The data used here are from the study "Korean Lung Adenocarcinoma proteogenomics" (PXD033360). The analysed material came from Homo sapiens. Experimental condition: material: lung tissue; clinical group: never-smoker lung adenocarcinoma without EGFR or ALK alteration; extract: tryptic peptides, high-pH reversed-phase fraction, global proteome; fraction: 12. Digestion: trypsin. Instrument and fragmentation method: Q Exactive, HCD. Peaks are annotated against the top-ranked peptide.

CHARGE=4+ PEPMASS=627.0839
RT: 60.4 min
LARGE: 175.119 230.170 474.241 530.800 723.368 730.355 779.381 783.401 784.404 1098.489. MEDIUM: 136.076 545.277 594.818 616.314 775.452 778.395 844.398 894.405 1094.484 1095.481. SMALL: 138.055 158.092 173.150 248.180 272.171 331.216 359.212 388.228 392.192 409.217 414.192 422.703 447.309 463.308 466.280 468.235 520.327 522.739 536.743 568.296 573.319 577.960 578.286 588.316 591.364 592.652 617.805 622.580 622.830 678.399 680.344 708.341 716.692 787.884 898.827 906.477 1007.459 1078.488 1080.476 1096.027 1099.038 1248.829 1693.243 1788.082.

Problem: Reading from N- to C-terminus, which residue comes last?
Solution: Lysine, i.e. K.

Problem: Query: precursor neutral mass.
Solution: That works out to 2504.306 Da: (m/z − 1.00728) × 4.

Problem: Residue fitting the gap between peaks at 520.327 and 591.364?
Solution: Gap 71.037: alanine (A), residue mass 71.037.

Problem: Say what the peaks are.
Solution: 463.308 (y2), 520.327 (y3), 591.364 (y4), 678.399 (y5), 775.452 (y6), 388.228 (y6++), 466.280 (y7++), 530.800 (y8++), 588.316 (y9++), 592.652 (y12+++), 716.692 (y16+++), 730.355 (b6), 844.398 (b7), 723.368 (b10++), 787.884 (b11++), 779.381 (b11-NH3++), 622.580 (parent-H2O++++), 622.830 (parent-NH3++++), 230.170 (whole tag)

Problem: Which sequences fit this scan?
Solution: (+229.16)-GAGGEENK(+229.16)EN(+0.98)ERPSAGSK(+229.16) - confident

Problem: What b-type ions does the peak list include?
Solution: b6, b7, b10 and b11.

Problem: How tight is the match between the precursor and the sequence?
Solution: The calculated m/z comes out at 627.0842, for an error of -0.4 ppm.